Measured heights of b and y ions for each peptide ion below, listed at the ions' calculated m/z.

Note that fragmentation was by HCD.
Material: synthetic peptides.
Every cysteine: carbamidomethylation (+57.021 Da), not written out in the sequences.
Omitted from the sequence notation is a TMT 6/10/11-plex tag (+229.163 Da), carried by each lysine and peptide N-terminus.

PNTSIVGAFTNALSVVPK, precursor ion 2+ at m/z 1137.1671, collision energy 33
376.276|60[y1+] 441.266|30[b2+]
473.328|999[y2+] 542.314|30[b3+]
572.397|180[y3+] 629.346|70[b4+]
671.465|30[y4+] 742.430|150[b5+]
841.498|180[b6+] 871.581|30[y6+]
898.520|50[b7+] 942.619|10[y7+]
969.557|90[b8+] 1056.661|20[y8+]
1116.625|70[b9+] 1157.709|10[y9+]
1217.673|30[b10+] 1304.778|20[y10+]
1331.716|30[b11+] 1402.753|20[b12+]
1432.836|30[y12+] 1515.837|20[b13+]
1602.869|20[b14+] 1701.937|20[b15+]
1801.006|50[b16+]

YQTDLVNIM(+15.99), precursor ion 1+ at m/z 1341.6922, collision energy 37
393.234|140[b1+] 521.292|150[b2+]
622.340|50[b3+] 737.367|999[b4+]
850.451|330[b5+] 949.519|180[b6+]
1063.562|150[b7+] 1176.646|20[b8+]

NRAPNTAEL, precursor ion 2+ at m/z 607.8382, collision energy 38
132.102|110[y1+] 261.145|50[y2+]
332.182|20[y3+] 334.706|40[b4++]
344.213|70[b1+] 391.727|180[b5++]
442.251|509[b6++] 477.770|559[b7++]
500.314|160[b2+] 542.291|999[b8++]
571.351|90[b3+] 644.325|80[y6+]
668.404|10[b4+] 715.362|20[y7+]
782.447|60[b5+] 871.463|30[y8+]
883.495|60[b6+] 954.532|70[b7+]
1083.574|40[b8+]

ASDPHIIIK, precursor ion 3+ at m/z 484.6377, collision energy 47
301.207|200[b1+] 369.193|30[b5++]
376.276|519[y1+] 388.239|220[b2+]
489.360|330[y2+] 503.266|999[b3+]
600.319|190[b4+] 602.444|260[y3+]
715.528|80[y4+] 737.378|10[b5+]

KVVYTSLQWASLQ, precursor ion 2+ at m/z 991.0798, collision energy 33
147.076|140[y1+] 260.160|80[y2+]
347.193|30[y3+] 418.230|20[y4+]
568.858|110[b6++] 587.428|40[b1+]
604.309|30[y5+] 625.400|180[b7++]
686.497|40[b2+] 689.429|999[b8++]
782.469|250[b9++] 785.565|60[b3+]
817.987|260[b10++] 861.503|130[b11++]
918.045|10[b12++] 948.628|40[b4+]
1049.676|30[b5+] 1136.708|40[b6+]
1249.792|60[b7+] 1377.851|90[b8+]
1563.930|10[b9+] 1634.967|10[b10+]

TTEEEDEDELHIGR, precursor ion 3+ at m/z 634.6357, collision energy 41
175.119|440[y1+] 232.140|619[y2+]
241.645|460[y4++] 298.187|50[y5++]
331.218|280[b1+] 345.224|769[y3+]
420.222|20[y7++] 432.266|390[b2+]
482.283|829[y4+] 561.308|999[b3+]
595.367|400[y5+] 690.351|809[b4+]
724.410|290[y6+] 819.393|280[b5+]
839.437|250[y7+] 934.420|549[b6+]
968.480|100[y8+] 1063.463|70[b7+]
1083.506|90[y9+] 1178.490|300[b8+]
1212.549|30[y10+] 1307.532|100[b9+]
1420.616|10[b10+]

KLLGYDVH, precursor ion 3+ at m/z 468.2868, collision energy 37
156.077|679[y1+] 255.145|140[y2+]
294.218|50[b1++] 350.760|70[b2++]
407.302|90[b3++] 435.812|120[b4++]
517.344|70[b5++] 574.858|999[b6++]
587.428|20[b1+] 624.392|30[b7++]
1148.708|10[b6+]